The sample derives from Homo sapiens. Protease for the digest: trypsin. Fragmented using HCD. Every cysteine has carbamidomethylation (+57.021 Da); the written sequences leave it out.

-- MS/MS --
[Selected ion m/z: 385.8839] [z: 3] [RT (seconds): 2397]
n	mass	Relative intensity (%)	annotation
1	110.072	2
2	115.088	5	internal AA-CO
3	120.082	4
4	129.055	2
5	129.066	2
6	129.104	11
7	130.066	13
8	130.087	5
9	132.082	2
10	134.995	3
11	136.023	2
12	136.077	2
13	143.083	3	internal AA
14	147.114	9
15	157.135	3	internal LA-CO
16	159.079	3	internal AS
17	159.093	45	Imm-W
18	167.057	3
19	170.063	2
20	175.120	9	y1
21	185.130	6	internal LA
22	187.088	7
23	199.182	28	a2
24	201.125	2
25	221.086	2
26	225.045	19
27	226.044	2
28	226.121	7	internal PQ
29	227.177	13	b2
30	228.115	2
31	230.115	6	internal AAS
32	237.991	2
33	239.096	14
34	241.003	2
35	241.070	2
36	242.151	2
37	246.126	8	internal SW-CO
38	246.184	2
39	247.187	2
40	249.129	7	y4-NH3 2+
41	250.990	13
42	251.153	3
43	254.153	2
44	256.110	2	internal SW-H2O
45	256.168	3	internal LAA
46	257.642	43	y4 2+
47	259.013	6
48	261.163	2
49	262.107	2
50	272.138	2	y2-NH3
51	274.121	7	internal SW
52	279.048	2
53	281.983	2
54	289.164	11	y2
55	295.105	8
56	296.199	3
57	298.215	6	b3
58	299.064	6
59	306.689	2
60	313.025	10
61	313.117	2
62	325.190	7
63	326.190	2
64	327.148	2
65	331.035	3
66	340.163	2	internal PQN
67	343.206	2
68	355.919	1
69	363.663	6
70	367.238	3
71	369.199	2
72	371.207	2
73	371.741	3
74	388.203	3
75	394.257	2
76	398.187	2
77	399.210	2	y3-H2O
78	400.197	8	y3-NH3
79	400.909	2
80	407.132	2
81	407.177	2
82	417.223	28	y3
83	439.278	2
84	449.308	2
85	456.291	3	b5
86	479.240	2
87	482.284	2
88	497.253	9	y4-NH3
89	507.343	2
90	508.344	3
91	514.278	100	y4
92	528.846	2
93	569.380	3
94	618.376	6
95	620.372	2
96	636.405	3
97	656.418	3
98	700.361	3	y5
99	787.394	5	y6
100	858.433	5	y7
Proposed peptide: ILAASWPQNR
How sure: 0.99
Modifications: none | Calculated monoisotopic mass: 1154.6196 Da | Explained intensity: 60% | Protein: DNA repair protein complementing XP-C cells (XPC, Q01831) | Protein positions: 899-908 | Taxon: Homo sapiens | Neutral mass: 1154.630 Da | Order not fixed by the main ion series: none